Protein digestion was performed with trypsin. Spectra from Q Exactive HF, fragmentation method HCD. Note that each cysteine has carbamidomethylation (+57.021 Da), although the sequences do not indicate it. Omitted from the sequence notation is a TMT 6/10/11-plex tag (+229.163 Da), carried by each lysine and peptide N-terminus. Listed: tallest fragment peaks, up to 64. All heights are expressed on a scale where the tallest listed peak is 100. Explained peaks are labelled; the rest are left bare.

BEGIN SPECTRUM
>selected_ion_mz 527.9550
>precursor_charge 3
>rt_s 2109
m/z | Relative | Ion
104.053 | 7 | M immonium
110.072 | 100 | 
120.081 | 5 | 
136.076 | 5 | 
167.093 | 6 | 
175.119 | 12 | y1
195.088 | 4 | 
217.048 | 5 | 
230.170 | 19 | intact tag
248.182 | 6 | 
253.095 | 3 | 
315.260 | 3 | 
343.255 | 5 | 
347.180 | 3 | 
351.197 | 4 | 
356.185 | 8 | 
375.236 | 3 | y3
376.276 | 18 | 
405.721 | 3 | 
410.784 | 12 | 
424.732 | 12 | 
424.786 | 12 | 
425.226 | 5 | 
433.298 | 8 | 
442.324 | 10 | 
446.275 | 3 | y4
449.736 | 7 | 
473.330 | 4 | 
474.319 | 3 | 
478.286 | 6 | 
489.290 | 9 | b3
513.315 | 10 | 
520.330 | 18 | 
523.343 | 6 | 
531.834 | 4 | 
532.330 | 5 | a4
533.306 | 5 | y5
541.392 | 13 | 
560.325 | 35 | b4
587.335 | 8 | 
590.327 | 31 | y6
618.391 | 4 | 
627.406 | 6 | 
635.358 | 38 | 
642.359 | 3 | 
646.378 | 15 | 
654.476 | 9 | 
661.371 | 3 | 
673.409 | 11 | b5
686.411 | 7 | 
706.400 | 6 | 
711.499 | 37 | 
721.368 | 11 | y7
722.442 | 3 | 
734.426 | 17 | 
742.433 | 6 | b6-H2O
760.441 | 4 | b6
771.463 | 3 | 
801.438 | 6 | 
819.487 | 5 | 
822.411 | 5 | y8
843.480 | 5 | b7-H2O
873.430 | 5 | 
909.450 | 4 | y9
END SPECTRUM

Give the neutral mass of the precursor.
Applying (m/z − 1.00728) × 3 yields 1580.843 Da.

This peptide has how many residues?
14 residues long.

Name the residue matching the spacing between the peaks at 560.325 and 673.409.
gap=113.084; residue=leucine or isoleucine (L/I); residue mass=113.084

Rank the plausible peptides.
- TSAALSTMGSAISR (99%)